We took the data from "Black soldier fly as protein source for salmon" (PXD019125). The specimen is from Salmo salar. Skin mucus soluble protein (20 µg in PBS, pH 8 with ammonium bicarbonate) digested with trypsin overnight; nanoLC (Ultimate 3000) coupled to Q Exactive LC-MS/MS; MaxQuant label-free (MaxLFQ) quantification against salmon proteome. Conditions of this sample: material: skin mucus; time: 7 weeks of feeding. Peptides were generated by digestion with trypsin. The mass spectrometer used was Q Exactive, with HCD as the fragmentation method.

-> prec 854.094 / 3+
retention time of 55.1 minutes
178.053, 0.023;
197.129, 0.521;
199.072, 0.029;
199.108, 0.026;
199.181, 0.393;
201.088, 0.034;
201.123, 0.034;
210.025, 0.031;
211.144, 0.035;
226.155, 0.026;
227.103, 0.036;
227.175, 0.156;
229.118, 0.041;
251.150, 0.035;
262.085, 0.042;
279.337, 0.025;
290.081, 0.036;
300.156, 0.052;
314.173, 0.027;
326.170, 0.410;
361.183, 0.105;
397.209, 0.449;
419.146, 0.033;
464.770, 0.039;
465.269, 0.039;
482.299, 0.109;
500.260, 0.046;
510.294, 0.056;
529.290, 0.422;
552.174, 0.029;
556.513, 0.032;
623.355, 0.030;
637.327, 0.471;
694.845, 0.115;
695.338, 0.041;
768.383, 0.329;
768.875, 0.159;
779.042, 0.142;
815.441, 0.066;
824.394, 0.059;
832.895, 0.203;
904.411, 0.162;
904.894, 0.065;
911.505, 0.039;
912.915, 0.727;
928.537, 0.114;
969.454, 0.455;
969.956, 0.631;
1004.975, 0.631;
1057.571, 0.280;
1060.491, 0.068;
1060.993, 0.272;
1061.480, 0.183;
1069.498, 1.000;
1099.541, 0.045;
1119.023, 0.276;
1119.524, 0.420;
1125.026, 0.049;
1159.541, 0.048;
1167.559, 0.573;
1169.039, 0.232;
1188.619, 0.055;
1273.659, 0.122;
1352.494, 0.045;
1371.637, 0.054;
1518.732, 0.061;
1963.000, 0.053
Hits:
  LLPVEALC[+57.0215]EFDTDEGQILRGER (prob. 0.99)
Cleavages seen: 13 of 21; Observed mass: 2559.260 Da; Stretches of unproven order: T12-D13, G15-R19, G20-R22
Fragment matches:
361.183  y3
928.537  y8
464.770  y8 2+
1057.571  y9
529.290  y9 2+
1273.659  y11
637.327  y11 2+
694.845  y12 2+
768.383  y13 2+
832.895  y14 2+
912.915  y15 2+
969.454  y16 2+
1004.975  y17 2+
1069.498  y18 2+
1119.023  y19 2+
1167.559  y20 2+
227.175  b2
500.260  y4-NH3
911.505  y8-NH3
1371.637  y12-NH3
1518.732  y13-NH3
824.394  y14-NH3 2+
904.411  y15-NH3 2+
1060.491  y18-H2O 2+
1060.993  y18-NH3 2+
199.181  a2
197.129  PV internal
201.088  EA internal
201.123  VE-CO internal
211.144  LP internal
229.118  VE internal
262.085  C[+57.0215]E-CO internal
290.081  C[+57.0215]E internal
300.156  VEA internal
314.173  EAL internal
326.170  PVE internal
397.209  PVEA internal
510.294  PVEAL internal
552.174  C[+57.0215]EFD internal
465.269  y8 2+ isotope
969.956  y16 2+ isotope
1119.524  y19 2+ isotope